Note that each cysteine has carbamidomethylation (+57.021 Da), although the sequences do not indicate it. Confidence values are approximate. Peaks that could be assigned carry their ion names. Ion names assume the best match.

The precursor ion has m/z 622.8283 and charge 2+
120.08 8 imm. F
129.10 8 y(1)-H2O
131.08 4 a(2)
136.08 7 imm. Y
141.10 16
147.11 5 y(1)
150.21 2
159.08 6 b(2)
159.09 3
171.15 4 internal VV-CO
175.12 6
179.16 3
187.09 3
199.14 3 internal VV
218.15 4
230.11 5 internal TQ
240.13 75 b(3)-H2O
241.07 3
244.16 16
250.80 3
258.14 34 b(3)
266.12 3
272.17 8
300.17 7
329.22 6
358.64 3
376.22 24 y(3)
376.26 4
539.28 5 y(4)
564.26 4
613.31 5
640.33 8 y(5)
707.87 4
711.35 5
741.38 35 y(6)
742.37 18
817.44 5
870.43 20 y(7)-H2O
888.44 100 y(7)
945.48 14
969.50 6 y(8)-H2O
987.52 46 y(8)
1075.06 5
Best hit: ASVVFTTYTQK
Match confidence: almost certain, 99%
Competing matches: nothing close
PTMs: none
Formula: C57H89N13O18
Error: -2.3 ppm
Bonds covered: 8 of 10
Protein match: Golgi to ER traffic protein 4 homolog (GET4, Q7L5D6)
Location: 212-222
Species: Homo sapiens

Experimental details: Organism of origin: Homo sapiens. The spectra were recorded with HCD fragmentation.